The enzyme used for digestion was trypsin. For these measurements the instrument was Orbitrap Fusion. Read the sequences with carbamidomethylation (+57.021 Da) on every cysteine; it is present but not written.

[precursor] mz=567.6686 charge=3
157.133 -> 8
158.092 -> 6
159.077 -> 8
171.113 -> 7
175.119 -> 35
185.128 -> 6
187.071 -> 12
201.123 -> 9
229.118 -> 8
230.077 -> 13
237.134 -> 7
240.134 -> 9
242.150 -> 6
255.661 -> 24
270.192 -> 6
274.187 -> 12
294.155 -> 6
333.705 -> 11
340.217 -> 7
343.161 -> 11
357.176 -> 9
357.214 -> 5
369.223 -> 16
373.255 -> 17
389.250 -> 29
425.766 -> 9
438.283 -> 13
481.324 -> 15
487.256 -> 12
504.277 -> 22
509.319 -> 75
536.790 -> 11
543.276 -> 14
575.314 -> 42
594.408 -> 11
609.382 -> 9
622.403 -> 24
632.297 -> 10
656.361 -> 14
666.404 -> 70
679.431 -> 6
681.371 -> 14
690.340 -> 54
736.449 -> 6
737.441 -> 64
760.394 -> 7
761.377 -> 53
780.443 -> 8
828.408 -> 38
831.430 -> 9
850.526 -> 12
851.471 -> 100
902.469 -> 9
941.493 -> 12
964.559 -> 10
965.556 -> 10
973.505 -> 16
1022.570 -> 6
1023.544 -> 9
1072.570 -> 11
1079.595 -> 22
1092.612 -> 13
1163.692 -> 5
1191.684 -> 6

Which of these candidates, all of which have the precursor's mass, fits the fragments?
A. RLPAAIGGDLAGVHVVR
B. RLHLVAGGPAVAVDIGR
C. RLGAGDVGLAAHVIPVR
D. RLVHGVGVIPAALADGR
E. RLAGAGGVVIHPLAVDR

Choice A (RLPAAIGGDLAGVHVVR).

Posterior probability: 99%
Assignments: AI-CO internal (157.133), y1-NH3 (158.092), IG internal (171.113), y1 (175.119), AI internal (185.128), DL-CO internal (201.123), DL internal (229.118), GGD internal (230.077), VH internal (237.134), PAA internal (240.134), AIG internal (242.150), y4++ (255.661), b2 (270.192), y2 (274.187), GVH internal (294.155), y6++ (333.705), b7++ (340.217), IGGD internal (343.161), GDLA internal (357.176), y7++ (369.223), y3 (373.255), y8++ (425.766), b4 (438.283), a5 (481.324), b5 (509.319), a6 (594.408), y5 (609.382), b6 (622.403), b14-NH3++ (656.361), y6 (666.404), b7 (679.431), b8 (736.449), y7 (737.441), y8 (850.526), b9 (851.471), b10 (964.559), y9 (965.556), y10 (1022.570), y11 (1079.595), b12 (1092.612), a13 (1163.692), b13 (1191.684)
Further peaks fit a co-eluting peptide: KVEADLDGLADADTIR, 3+, precursor 567.96. Ions: b3 (357.214), y3 (389.250), y4 (504.277), b5 (543.276), y5 (575.314), y6 (690.340), y7 (761.377), b8 (828.408), b9 (941.493)